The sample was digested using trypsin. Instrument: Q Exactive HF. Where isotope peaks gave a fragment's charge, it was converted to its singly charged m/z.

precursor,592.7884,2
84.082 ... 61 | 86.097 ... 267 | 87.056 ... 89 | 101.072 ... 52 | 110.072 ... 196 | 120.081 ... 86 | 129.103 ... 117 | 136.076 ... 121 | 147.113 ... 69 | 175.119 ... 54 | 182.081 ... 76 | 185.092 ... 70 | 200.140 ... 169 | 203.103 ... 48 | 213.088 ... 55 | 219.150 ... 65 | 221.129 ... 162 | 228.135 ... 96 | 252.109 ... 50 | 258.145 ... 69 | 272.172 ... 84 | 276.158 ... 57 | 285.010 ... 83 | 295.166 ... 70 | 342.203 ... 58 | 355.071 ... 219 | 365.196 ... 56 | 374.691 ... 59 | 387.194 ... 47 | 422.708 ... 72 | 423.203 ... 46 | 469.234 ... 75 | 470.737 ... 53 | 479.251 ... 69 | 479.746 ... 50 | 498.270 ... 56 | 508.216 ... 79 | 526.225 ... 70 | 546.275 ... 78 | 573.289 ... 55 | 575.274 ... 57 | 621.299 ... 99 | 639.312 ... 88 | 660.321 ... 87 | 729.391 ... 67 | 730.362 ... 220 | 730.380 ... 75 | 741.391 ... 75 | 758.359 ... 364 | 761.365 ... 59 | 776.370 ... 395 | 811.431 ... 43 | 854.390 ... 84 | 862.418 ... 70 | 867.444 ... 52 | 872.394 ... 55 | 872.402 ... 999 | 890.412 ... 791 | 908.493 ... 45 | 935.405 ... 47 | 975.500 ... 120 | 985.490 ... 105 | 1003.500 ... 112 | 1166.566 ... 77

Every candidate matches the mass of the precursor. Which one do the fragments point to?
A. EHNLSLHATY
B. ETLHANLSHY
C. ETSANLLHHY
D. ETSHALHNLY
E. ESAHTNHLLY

D fits best.

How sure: 99%
Fragment matches:
  86.097 L/I immonium
  87.056 N immonium
  110.072 H immonium
  136.076 Y immonium
  182.081 y(1)
  200.140 int NL-CO
  203.103 a(2)
  213.088 b(2)-H2O
  228.135 int NL
  252.109 int HN
  295.166 y(2)
  365.196 int LHN
  469.234 y(8)-NH3²⁺
  508.216 b(5)-H2O
  526.225 b(5)
  546.275 y(4)
  621.299 b(6)-H2O
  639.312 b(6)
  730.380 y(6)
  758.359 b(7)-H2O
  776.370 b(7)
  862.418 a(8)
  867.444 y(7)
  872.402 b(8)-H2O
  890.412 b(8)
  975.500 a(9)
  985.490 b(9)-H2O
  1003.500 b(9)